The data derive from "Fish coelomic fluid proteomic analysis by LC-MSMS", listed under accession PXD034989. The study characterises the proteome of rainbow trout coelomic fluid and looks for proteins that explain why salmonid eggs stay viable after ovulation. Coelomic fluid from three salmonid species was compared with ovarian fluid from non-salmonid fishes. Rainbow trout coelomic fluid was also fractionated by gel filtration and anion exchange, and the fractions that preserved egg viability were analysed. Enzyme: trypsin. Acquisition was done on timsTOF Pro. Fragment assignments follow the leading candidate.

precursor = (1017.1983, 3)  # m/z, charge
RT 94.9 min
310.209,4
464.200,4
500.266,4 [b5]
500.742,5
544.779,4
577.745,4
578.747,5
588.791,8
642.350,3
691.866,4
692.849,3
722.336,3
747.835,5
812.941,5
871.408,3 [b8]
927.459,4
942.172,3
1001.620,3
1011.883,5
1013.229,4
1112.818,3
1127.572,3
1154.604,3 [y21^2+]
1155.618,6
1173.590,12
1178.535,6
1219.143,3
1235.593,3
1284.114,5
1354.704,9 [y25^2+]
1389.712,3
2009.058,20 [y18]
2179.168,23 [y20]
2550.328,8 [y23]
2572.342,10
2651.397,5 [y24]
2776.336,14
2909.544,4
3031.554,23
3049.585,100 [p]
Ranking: {"LDIGTNQEGLVALSAVDSAIYTLRPNYR": "uncertain"}
Observed mass: 3048.573 Da